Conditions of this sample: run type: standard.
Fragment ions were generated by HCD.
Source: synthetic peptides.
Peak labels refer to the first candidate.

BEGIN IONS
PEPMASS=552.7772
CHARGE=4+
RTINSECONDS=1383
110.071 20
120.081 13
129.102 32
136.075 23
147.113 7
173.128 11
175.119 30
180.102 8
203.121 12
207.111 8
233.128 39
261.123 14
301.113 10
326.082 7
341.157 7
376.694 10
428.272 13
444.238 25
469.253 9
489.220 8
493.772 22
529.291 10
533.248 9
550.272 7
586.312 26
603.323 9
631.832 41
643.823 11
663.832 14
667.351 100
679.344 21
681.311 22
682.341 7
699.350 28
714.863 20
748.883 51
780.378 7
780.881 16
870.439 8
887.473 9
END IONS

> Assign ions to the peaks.
y_1 +R at 175.12; y_3 +PR at 428.27; y_8 at 887.47; y_8^2 at 444.24; y_9^2 +V at 493.77; y_10^2 +A at 529.29; y_11^2 +N at 586.31; y_12^2 +D at 643.82; y_13^2 +A at 679.34; y_14^2 +A at 714.86; b_6 at 681.31; b_6^2 at 341.16; b_7 +V at 780.38; y_8-17 at 870.44; a_2 at 203.12; int(ADN) at 301.11; imm. H at 110.07

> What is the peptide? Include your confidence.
{"MVAHNQVAADNAVSTAAEPRR": 0.99}

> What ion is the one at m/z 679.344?
m/z 679.344 is labelled y_13^2, which refers to the last 13 residues (ADNAVSTAAEPRR), charge 2+.

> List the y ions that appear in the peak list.
y1, y3, y8, y9, y10, y11, y12, y13 and y14.